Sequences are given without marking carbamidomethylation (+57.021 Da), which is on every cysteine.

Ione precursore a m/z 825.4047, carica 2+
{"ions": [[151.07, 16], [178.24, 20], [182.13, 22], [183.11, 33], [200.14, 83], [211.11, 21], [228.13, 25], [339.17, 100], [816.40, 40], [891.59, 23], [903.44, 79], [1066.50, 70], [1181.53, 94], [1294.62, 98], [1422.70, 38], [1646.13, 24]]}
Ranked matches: {"QVQLDYDAAQEEIK": 0.90}
Elemental formula: C71H112N18O27; Monoisotopic mass: 1648.7944 Da; Precursor error: +0.3 ppm; Share of listed intensity explained: 82%; Backbone bonds with an ion: 5 of 13; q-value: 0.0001; Source protein: Mitotic spindle assembly checkpoint protein MAD1 (LOC113504159, A0A7E5WPQ0); Species: Trichoplusia ni
Peak assignments: 339.17 = b3-NH3 | 1294.62 = y11 | 1181.53 = y10 | 200.14 = a2 | 903.44 = y8 | 1066.50 = y9 | 816.40 = parent-H2O²⁺ | 1422.70 = y12 | 228.13 = b2 | 211.11 = b2-NH3

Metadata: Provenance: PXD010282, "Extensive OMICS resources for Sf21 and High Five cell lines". The study covers Spodoptera frugiperda and Trichoplusia ni. Conditions of this sample: strain: High Five; material: cells; extract: tryptic peptides, high pH reversed-phase prefractionated; method: MaxQuant Andromeda peak list, HCD FTMS. The digest was prepared with trypsin. Charge deconvolution was applied to those fragments whose charge was readable.